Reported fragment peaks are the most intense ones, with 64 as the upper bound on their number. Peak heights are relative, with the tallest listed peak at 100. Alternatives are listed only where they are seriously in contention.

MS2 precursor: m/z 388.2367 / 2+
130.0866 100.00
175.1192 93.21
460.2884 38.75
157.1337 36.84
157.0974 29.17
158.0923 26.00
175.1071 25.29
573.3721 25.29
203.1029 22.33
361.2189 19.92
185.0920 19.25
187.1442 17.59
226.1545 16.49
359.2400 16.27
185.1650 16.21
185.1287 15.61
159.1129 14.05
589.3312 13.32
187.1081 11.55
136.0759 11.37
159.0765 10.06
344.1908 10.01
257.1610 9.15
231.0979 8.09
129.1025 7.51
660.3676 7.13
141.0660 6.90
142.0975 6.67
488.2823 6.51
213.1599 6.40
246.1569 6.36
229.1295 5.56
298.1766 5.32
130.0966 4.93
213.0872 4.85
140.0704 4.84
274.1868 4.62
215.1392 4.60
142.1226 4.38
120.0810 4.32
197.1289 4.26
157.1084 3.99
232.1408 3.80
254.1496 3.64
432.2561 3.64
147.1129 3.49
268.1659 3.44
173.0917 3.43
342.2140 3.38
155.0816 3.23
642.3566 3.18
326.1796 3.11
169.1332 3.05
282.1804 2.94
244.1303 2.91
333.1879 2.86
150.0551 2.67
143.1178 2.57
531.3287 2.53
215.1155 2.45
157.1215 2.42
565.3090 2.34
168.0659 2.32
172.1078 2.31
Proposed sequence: TTIVSVR
Reliability: high
Modifications: none
Intensity explained: 39%
Backbone bonds with an ion: 5 of 6
Measured neutral mass: 774.459 Da
Annotated peaks: 157.11 y1-H2O, 158.09 y1-NH3, 175.11 a2, 175.12 y1, 185.09 b2-H2O, 203.10 b2, 257.16 y2-NH3, 274.19 y2, 298.18 b3-H2O, 344.19 y3-NH3, 361.22 y3, 460.29 y4, 573.37 y5

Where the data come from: Recorded for this sample: organism: Pseudomonas aeruginosa; strain: PAO1; material: cells. enzyme=trypsin. Instrument used: Q Exactive HF. Fragmentation used: HCD.